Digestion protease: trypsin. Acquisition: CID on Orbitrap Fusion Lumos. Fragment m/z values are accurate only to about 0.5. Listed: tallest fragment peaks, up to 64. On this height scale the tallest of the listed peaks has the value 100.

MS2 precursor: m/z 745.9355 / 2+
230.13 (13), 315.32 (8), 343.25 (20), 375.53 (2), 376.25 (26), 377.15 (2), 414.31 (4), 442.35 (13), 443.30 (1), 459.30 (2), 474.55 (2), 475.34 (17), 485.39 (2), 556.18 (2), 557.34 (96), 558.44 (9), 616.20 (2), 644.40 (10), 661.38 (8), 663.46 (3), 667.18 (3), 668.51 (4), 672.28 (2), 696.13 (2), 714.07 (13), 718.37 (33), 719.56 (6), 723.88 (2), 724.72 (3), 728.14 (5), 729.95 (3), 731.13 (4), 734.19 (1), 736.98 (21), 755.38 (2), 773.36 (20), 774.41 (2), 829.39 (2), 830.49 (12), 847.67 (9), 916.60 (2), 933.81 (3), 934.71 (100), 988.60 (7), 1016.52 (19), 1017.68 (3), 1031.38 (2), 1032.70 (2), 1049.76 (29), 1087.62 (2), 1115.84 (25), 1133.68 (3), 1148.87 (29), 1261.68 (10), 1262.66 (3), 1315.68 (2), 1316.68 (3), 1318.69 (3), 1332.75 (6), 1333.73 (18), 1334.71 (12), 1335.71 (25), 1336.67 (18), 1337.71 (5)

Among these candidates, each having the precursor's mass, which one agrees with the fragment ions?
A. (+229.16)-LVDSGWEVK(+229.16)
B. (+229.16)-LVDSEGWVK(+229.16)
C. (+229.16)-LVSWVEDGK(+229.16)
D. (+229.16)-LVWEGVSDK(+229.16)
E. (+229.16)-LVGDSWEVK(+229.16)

Candidate B. Tally of matched b and y ions: 12 for A, 16 for B, 6 for C, 7 for D and 8 for E.

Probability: 0.99
Identified fragments:
y1 +K(+229.16)	376.25
y2 +V	475.34
y3 +W	661.38
y4 +G	718.37
y5 +E	847.67
y6 +S	934.71
b1 +(+229.16)-L	343.25
b2 +V	442.35
b3 +D	557.34
b4 +S	644.40
b5 +E	773.36
b6 +G	830.49
b7 +W	1016.52
y5-H2O	829.39
b5-H2O	755.38
a1	315.32
a2	414.31
a7	988.60
prec-H2O 2+	736.98
y1 M+1	377.15
b2 M+1	443.30
b3 M+1	558.44
y4 M+1	719.56
b5 M+1	774.41
b7 M+1	1017.68